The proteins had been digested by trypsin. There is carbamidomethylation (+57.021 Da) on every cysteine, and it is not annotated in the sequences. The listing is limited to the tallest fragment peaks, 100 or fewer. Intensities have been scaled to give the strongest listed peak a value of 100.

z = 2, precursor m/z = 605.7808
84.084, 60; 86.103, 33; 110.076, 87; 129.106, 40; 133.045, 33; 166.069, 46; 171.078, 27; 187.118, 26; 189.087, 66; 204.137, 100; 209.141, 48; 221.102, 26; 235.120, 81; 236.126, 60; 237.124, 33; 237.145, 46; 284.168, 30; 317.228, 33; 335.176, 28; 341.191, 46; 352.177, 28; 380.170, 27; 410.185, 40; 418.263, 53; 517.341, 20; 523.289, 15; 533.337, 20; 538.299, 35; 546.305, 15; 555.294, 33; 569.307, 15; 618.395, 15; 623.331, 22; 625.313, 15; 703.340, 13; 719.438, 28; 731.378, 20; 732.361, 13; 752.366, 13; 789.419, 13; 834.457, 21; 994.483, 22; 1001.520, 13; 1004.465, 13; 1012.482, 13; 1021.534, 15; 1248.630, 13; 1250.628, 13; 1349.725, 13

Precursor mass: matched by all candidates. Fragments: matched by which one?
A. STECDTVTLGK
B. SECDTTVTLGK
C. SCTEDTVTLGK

The answer is B. Ion matches (b and y): 4 for A, 6 for B and 3 for C.

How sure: confident
Matched peaks:
mz,ion
204.14,y2
189.09,a2
418.26,y4
133.05,imm. C(cam)
719.44,y7
994.48,y9
834.46,y8
517.34,y5
618.40,y6